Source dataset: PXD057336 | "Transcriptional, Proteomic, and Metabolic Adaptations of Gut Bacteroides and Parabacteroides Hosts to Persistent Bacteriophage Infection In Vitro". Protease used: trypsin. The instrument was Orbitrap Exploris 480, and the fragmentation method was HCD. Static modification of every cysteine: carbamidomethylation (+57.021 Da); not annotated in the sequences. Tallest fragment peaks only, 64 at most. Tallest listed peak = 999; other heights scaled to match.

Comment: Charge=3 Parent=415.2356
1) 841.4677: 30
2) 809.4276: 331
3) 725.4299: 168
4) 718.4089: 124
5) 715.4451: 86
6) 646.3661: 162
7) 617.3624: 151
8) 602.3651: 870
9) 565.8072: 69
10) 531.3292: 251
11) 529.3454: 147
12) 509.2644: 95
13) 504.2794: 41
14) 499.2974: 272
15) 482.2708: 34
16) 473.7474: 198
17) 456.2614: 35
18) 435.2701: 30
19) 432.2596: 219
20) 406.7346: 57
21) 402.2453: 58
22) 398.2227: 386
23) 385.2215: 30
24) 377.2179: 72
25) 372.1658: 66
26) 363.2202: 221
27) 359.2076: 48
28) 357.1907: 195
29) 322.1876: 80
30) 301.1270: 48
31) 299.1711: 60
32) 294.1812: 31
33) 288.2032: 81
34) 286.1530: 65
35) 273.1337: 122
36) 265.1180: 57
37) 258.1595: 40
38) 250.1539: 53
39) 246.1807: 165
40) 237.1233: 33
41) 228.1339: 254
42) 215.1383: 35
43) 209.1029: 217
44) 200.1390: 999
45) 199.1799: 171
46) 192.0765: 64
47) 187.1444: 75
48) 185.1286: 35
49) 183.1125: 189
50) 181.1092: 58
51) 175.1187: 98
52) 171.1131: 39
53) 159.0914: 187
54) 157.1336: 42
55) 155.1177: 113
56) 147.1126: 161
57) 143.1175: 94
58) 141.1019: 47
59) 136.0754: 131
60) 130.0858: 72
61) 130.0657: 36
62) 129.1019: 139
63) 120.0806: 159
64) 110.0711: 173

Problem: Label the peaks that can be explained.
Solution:
* 175.12 = y1 +R
* 288.20 = y2 +I
* 402.25 = y3 +N
* 499.30 = y4 +P
* 250.15 = y4^2
* 646.37 = y5 +F
* 809.43 = y6 +Y
* 473.75 = y7^2 +H
* 509.26 = y8^2 +A
* 565.81 = y9^2 +I
* 435.27 = b4
* 385.22 = y3-NH3
* 482.27 = y4-NH3
* 199.18 = a2
* 322.19 = int(IAH)
* 372.17 = int(AHY)
* 110.07 = Imm-H
* 120.08 = Imm-F
* 136.08 = Imm-Y

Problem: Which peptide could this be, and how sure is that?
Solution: LIAHYFPNIR [99%]